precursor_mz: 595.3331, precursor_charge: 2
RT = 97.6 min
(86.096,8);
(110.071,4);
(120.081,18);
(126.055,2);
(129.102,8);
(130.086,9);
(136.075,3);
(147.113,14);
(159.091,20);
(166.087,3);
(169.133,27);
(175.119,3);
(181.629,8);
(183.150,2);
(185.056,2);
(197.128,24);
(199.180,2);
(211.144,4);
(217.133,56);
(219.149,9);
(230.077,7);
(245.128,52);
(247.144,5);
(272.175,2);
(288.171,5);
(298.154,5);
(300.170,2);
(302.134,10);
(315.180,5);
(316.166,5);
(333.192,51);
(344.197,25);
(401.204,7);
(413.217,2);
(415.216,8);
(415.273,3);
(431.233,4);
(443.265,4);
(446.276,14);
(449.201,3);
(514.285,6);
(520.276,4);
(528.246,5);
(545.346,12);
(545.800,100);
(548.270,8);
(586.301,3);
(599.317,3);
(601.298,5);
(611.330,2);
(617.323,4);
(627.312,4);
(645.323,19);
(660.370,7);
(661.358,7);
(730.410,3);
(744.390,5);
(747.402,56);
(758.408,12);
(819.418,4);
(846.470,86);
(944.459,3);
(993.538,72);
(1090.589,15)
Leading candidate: VPFVSDVIWK
ID confidence: secure, 99%
PTMs: none
Elemental formula: C59H88N12O14
Calculated monoisotopic mass: 1188.6543 Da
Matched intensity: 86%
Bond coverage: 9 of 9
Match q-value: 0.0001
Neutral mass: 1188.652 Da
Order taken from the database: none
Explained peaks: 147.113 y1, 333.192 y2, 446.276 y3, 545.346 y4, 660.370 y5, 747.402 y6, 846.470 y7, 993.538 y8, 1090.589 y9, 545.800 y9(2+), 197.128 b2, 344.197 b3, 443.265 b4, 645.323 b6, 744.390 b7, 129.102 y1-18, 130.086 y1-17, 315.180 y2-18, 316.166 y2-17, 627.312 b6-18, 169.133 a2, 217.133 int. PF-28, 219.149 int. FV-28, 245.128 int. PF, 247.144 int. FV, 272.175 int. IW-28, 300.170 int. IW, 302.134 int. VSD, 401.204 int. VSDV, 415.216 int. SDVI, 449.201 int. FVSD, 86.096 immonium L/I, 120.081 immonium F, 159.091 immonium W

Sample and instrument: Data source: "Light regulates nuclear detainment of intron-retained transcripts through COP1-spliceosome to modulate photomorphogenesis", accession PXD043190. Source organism: Arabidopsis thaliana. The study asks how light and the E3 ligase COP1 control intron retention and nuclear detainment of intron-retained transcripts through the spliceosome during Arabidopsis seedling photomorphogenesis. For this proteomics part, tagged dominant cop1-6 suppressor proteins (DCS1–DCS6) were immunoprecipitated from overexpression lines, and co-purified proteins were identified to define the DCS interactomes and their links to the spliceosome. Conditions of this sample: genotype: DCS3 overexpression (HA tag); treatment: immunoprecipitation bait DCS3 (HA tag). Cleaved with trypsin. Fragmentation was carried out by HCD, with Orbitrap Fusion as the instrument.